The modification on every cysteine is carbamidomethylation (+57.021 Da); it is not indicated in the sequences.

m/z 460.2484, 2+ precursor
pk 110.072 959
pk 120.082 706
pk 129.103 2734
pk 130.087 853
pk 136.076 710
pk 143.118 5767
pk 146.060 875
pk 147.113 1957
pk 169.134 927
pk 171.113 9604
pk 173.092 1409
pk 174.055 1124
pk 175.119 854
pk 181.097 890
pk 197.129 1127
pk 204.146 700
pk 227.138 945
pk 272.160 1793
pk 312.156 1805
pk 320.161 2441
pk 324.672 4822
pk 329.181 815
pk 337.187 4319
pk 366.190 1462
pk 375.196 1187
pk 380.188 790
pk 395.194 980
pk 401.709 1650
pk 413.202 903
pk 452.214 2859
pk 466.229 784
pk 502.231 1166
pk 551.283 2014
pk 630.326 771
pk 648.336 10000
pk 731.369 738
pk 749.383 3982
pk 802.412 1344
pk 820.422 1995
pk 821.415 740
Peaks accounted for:
147.113  y1+
337.187  y2+
452.214  y3+
551.283  y4+
648.336  y5+
324.672  y5++
749.383  y6+
375.196  y6++
820.422  y7+
171.113  b2+
272.160  b3+
129.103  y1-H2O+
130.087  y1-NH3+
320.161  y2-NH3+
630.326  y5-H2O+
731.369  y6-H2O+
366.190  y6-H2O++
802.412  y7-H2O+
401.709  y7-H2O++
143.118  a2+
169.134  int. PV-CO
173.092  int. AT
197.129  int. PV
312.156  int. PVD
413.202  int. TPVD
502.231  int. PVDW(+3.99)
First choice: VATPVDW(+3.99)K (prob. 0.90)
PTMs: oxidation to kynurenine on W7 | Formula: C42H66N10O13 | Error: +1.3 ppm | Explained intensity: 85% | Cleavages seen: 7 of 7 | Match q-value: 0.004 | Taxon: Homo sapiens | Observed mass: 918.482 Da | Order taken from the database: none

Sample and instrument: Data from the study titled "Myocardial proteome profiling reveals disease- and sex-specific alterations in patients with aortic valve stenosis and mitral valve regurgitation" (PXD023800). Sample from Homo sapiens. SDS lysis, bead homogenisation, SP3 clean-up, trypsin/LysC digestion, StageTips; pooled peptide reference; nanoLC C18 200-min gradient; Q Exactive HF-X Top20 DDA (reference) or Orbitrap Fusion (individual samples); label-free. The sample: run type: pooled QC; method: Q Exactive HF-X, label-free data-dependent acquisition, unfractionated. enzyme=trypsin. Note that fragmentation was by HCD.